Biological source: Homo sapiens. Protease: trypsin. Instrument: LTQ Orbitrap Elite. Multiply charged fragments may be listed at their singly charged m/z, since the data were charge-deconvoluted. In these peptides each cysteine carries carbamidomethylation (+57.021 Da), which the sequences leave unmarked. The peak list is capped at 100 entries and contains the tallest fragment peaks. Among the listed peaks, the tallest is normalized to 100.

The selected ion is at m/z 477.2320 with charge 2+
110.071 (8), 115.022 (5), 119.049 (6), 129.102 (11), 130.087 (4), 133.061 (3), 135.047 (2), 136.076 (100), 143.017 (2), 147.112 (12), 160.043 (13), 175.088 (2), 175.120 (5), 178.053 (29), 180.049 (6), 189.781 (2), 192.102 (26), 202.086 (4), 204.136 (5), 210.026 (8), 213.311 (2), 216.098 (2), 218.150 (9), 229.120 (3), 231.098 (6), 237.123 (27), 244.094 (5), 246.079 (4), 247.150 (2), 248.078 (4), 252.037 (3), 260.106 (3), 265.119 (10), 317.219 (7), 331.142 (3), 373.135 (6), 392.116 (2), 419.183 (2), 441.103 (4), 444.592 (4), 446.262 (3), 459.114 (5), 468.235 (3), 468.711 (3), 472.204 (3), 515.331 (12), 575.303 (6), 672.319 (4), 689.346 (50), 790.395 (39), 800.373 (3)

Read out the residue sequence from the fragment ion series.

The precursor at m/z 477.2320 with charge 2+ has a neutral mass of 952.449 Da.

y series, read from the C-terminus, starting from water plus a proton (19.018):
y1 147.112: +128.094 = K
y2 218.150: +71.038 = A
y3 317.219: +99.069 = V
y4 446.262: +129.043 = E
y5 575.303: +129.041 = E
y6 689.346: +114.043 = N
y7 790.395: +101.049 = T
End of the y ladder to MH+: 163.06 = Y

The matching peptide is YTNEEVAK; 952.450 Da is its calculated mass.

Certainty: 0.99
Peaks accounted for:
- 129.102: y1-H2O
- 130.087: y1-NH3
- 136.076: immonium Y
- 147.112: y1
- 216.098: internal TN
- 218.150: y2
- 229.120: internal EV
- 237.123: a2
- 244.094: internal NE
- 265.119: b2
- 317.219: y3
- 373.135: internal NEE
- 446.262: y4
- 472.204: internal NEEV
- 575.303: y5
- 672.319: y6-NH3
- 689.346: y6
- 790.395: y7